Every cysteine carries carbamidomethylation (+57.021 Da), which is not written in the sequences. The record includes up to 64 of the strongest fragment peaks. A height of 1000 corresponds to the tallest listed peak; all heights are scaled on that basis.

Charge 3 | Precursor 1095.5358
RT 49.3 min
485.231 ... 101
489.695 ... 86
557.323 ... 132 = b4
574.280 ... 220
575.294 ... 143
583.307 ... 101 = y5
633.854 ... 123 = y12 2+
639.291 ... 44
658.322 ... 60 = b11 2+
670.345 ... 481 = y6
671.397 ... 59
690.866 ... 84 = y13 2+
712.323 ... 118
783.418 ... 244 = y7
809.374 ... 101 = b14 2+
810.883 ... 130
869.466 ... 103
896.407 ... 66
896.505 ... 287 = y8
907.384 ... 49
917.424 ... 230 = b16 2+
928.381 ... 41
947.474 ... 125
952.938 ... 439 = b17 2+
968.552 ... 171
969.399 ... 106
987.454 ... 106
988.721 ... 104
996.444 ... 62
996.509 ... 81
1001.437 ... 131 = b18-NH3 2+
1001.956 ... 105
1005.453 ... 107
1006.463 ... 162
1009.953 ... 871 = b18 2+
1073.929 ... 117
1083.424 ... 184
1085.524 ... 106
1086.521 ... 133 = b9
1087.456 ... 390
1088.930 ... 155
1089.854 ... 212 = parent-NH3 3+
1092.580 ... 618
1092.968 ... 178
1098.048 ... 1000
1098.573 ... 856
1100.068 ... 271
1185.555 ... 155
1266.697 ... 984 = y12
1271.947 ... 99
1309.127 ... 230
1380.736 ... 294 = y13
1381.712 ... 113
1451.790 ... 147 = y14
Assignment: IWTRPSESETQTNSSEANPTTALLSTSFTK
Certainty: 90%
Modified residues: none
Formula: C140H222N38O53
Precursor error: +0.3 ppm
Bonds covered: 11 of 29
Observed mass: 3283.586 Da

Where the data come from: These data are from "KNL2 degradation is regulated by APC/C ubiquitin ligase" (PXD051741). The sample was taken from Arabidopsis thaliana. Sample details: extract: IgG bead affinity purification, in-gel tryptic digest. Digestion of the proteins employed trypsin. Instrument = maXis.